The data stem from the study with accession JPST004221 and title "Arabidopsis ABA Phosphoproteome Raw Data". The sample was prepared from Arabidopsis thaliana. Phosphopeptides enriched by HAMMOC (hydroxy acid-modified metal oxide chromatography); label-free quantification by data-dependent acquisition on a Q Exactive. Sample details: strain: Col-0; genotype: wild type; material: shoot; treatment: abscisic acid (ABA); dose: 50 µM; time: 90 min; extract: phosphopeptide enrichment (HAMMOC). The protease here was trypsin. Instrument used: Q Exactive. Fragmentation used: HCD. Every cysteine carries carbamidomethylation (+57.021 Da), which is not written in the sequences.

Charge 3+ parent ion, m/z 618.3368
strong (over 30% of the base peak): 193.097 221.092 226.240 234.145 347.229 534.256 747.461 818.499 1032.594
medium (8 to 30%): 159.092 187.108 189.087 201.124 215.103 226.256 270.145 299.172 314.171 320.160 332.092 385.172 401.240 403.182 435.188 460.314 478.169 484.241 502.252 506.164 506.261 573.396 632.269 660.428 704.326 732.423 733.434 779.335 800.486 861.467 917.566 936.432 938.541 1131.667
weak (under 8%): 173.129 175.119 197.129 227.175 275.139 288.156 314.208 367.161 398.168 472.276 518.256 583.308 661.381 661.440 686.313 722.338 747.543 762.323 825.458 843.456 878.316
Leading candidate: GYVDVSTVDVASSILISK
Chance of being right: 99%
Modified residues: none
Error: +3.0 ppm
Explained intensity: 70%
Cleavages seen: 14 of 17
Matched peaks:
- y2, 234.15
- y3, 347.23
- y4, 460.31
- y5, 573.40
- y6, 660.43
- y7, 747.46
- y8, 818.50
- y9, 917.57
- y10, 1032.59
- y11, 1131.67
- b2, 221.09
- b3, 320.16
- b4, 435.19
- b5, 534.26
- b7, 722.34
- b9, 936.43
- y8-H2O, 800.49
- y8-NH3++, 401.24
- b7-H2O, 704.33
- a2, 193.10
- a5, 506.26
- internal TV-CO, 173.13
- internal VS, 187.11
- internal ST, 189.09
- internal TV, 201.12
- internal VD, 215.10
- internal IL, 227.18
- internal VST-H2O, 270.15
- internal VST, 288.16
- internal VDV, 314.17
- internal SIL, 314.21
- internal DVST, 403.18